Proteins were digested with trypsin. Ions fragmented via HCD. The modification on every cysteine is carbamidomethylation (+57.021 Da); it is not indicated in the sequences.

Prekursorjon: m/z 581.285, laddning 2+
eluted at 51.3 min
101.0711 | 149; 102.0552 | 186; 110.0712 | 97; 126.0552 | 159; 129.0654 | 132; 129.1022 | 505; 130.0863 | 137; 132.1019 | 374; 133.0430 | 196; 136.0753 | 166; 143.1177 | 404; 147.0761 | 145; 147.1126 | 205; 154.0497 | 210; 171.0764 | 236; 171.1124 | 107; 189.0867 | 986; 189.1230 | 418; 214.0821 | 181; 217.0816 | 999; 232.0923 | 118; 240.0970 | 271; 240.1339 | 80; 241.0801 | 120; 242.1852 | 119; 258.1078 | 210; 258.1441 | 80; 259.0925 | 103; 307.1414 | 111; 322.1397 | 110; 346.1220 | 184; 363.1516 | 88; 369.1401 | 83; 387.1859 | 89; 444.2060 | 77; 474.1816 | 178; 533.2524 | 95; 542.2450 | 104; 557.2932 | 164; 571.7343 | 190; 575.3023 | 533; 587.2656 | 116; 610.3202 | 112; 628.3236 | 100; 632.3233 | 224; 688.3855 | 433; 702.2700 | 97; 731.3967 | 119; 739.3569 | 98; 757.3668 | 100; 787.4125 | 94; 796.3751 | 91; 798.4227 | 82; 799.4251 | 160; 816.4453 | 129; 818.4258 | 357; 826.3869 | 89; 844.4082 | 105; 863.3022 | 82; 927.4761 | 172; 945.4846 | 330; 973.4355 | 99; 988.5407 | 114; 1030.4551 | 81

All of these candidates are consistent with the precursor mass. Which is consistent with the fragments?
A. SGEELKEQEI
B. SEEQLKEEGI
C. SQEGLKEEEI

B, which is SEEQLKEEGI.

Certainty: confident, 99%
Ion assignments: b2 = 217.08; a2 = 189.09; y5 = 575.30; y6 = 688.39; y2 = 189.12; y1 = 132.10; y8 = 945.48; int EQ-H2O = 240.10; int EQ = 258.11; imm E = 102.06; b3 = 346.12; b4 = 474.18; y8-H2O = 927.48; y5-H2O = 557.29; y7-NH3 = 799.43; imm Q = 101.07; y7 = 816.45; int EE-H2O = 241.08; int LK = 242.19; b5 = 587.27; y2-H2O = 171.11; b7 = 844.41; int EE = 259.09; b8 = 973.44; b7-H2O = 826.39; int KEE = 387.19; b9 = 1030.46; int KE = 258.14; int KE-H2O = 240.13; int KEEG = 444.21